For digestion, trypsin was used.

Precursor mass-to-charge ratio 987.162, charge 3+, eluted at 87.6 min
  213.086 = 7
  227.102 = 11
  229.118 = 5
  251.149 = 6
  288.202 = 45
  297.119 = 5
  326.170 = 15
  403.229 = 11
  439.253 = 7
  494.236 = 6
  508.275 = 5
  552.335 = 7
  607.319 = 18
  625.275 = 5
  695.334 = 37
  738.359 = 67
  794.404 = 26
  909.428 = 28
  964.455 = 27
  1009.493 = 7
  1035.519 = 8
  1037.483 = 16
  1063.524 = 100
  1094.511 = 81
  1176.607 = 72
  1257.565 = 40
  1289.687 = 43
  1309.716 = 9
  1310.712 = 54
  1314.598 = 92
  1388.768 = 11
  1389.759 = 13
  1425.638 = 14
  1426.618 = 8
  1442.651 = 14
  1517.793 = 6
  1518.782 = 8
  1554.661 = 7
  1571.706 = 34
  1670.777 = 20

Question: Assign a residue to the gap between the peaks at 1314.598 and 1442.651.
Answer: The two peaks differ by 128.053; this matches glutamine (Q), residue mass 128.059.

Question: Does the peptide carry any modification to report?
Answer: The answer is no.

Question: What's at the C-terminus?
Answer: R, arginine.

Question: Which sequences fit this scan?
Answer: LHDQLMPEVLLVEQGYGQDVYEDLR
Est. probability: 90%
Competing matches: none found

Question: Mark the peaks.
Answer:
m/z 288.202: y_2
m/z 403.229: y_3
m/z 695.334: y_5
m/z 794.404: y_6
m/z 909.428: y_7
m/z 1037.483: y_8
m/z 1094.511: y_9
m/z 1257.565: y_10
m/z 1314.598: y_11
m/z 1442.651: y_12
m/z 1571.706: y_13
m/z 1670.777: y_14
m/z 251.149: b_2
m/z 494.236: b_4
m/z 607.319: b_5
m/z 738.359: b_6
m/z 964.455: b_8
m/z 1063.524: b_9
m/z 1176.607: b_10
m/z 1289.687: b_11
m/z 1388.768: b_12
m/z 1517.793: b_13
m/z 1425.638: y_12-NH3
m/z 1554.661: y_13-NH3
m/z 227.102: internal PE
m/z 229.118: internal EV
m/z 326.170: internal PEV
m/z 439.253: internal PEVL
m/z 552.335: internal PEVLL
m/z 1389.759: b_12 isotope